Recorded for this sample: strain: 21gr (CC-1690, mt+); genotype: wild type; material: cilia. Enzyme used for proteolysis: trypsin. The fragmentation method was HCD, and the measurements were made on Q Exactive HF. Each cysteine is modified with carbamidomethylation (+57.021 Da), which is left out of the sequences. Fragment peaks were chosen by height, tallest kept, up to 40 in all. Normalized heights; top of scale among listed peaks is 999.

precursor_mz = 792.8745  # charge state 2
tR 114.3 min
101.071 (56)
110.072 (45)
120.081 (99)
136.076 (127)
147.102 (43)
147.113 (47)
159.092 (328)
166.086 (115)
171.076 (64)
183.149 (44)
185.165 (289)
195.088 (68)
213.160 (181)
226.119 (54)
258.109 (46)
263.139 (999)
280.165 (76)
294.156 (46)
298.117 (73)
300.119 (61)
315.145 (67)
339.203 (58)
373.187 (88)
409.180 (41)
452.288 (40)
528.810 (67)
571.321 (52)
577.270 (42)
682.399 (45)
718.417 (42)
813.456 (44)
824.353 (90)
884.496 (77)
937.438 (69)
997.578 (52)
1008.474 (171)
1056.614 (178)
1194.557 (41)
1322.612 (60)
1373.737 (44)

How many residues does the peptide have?
Residues: 14.

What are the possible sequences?
GHVDSVNDLAWQPF
ID confidence: confident

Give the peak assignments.
263.139 [y2]; 159.092 [imm(W)]; 1008.474 [b10]; 166.086 [y1]; 120.081 [imm(F)]; 824.353 [b8]; 373.187 [y3-H2O]; 937.438 [b9]; 195.088 [b2]; 315.145 [int WQ]; 1322.612 [b12]; 101.071 [imm(Q)]; 226.119 [int QP]; 294.156 [b3]; 110.072 [imm(H)]; 1194.557 [b11]; 409.180 [b4]